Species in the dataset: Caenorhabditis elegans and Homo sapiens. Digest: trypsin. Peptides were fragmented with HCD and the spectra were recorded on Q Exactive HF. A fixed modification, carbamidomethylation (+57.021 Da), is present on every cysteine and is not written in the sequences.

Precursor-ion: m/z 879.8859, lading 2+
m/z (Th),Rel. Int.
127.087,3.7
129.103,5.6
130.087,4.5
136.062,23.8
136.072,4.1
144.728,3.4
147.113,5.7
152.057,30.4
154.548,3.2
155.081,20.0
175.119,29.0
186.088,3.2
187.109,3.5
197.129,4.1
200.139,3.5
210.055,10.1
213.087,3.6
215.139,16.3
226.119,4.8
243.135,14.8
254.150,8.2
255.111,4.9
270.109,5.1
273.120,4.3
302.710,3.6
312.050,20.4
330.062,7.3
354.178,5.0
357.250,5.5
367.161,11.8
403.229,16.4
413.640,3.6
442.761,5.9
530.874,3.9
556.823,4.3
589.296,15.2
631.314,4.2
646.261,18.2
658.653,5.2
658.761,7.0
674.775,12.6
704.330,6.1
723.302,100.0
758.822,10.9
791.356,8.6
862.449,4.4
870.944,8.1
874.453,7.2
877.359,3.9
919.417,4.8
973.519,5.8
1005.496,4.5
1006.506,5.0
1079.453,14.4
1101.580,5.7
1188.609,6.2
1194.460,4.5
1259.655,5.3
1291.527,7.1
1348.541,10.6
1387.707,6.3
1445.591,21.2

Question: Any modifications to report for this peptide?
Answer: None.

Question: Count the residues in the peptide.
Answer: Residues: 16.

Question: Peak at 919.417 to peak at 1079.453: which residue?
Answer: Spacing 160.036 -> cysteine (C) with carbamidomethylation, residue mass 160.031.

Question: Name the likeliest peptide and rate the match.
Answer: ELAPGPDCQSDADIDR
Chance of being right: 99%

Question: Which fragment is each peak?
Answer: 723.30 is y13^2+, 175.12 is y1, 1445.59 is y13, 155.08 is PG internal, 646.26 is y11^2+, 403.23 is y3, 215.14 is a2, 589.30 is y5, 243.14 is b2, 1079.45 is y9, 674.78 is y12^2+, 367.16 is PGPD internal, 758.82 is y14^2+, 1348.54 is y12, 791.36 is y7, 1291.53 is y11, 704.33 is y6, 270.11 is GPD internal, 919.42 is y8, 226.12 is APG internal, 1194.46 is y10, 273.12 is y2-NH3, 127.09 is PG-CO internal, 213.09 is PD internal

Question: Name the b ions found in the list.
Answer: b2.